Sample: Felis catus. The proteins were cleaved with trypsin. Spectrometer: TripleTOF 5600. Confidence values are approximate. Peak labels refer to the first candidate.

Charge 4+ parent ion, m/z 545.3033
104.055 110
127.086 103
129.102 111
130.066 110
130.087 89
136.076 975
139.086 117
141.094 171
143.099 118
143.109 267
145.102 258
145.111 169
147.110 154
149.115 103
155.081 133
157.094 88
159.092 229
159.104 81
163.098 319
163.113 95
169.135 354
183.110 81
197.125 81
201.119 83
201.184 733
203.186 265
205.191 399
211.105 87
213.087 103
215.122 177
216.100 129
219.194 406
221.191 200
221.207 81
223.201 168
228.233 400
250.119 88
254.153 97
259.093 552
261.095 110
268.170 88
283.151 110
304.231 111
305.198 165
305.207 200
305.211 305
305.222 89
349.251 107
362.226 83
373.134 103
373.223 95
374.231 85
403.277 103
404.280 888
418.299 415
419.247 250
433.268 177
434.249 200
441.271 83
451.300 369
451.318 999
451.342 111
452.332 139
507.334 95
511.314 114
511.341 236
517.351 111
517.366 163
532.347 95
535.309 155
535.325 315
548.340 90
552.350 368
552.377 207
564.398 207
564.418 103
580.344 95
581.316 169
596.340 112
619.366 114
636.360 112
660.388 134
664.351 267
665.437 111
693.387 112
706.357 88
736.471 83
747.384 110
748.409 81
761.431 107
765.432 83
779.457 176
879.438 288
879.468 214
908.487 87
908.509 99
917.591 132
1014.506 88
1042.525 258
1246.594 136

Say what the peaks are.
* 451.318 = y1
* 136.076 = immonium Y
* 404.280 = b1
* 535.325 = b2
* 305.211 = whole tag
* 1042.525 = b6
* 879.468 = b5
* 552.377 = y2
* 1246.594 = b8
* 636.360 = a3
* 665.437 = y3
* 104.055 = immonium M
* 254.153 = int GPV
* 507.334 = a2
* 268.170 = y2-NH3(2+)

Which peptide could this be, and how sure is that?
[iTRAQ8plex]-VMETNYFGPVALTK[iTRAQ8plex] (high, 99%)

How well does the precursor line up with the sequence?
The calculated m/z comes out at 545.3077, for an error of -8.0 ppm.